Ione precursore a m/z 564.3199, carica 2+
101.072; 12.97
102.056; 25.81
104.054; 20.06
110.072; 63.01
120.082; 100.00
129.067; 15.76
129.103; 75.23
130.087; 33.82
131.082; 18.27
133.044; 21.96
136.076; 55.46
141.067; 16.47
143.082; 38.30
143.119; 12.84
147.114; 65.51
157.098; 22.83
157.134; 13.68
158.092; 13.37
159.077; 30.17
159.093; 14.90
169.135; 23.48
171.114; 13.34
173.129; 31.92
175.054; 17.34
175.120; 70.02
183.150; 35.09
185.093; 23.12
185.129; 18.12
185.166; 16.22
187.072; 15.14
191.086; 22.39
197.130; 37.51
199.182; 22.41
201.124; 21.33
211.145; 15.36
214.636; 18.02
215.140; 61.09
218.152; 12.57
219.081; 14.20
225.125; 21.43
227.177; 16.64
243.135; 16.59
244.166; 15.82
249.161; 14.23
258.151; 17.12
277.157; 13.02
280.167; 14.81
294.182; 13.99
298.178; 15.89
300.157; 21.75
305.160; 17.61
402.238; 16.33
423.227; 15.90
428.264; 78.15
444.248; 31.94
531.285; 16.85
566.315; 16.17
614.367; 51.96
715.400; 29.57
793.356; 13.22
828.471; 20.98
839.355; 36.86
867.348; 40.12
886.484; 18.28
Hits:
1. ADIIALSPEAK (near certain)
Modifications: none
Calculated monoisotopic mass: 1126.6234 Da
Share of listed intensity explained: 22%
Protein: FIST domain-containing protein (CAALFM_C501190WA, A0A1D8PN37)
Taxon: Candida albicans
Identified fragments: 147.114 y_1; 218.152 y_2; 444.248 y_4; 531.285 y_5; 715.400 y_7; 187.072 b_2; 300.157 b_3; 129.103 y_1-H2O; 130.087 y_1-NH3; 201.124 y_2-NH3; 159.077 a_2; 102.056 E immonium

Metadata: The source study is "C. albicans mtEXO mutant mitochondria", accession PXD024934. Material from Candida albicans was analysed. Conditions of this sample: material: isolated mitochondria; extract: FASP trypsin digest. The protein sample was treated with trypsin for digestion. Instrument: LTQ Orbitrap Elite, HCD.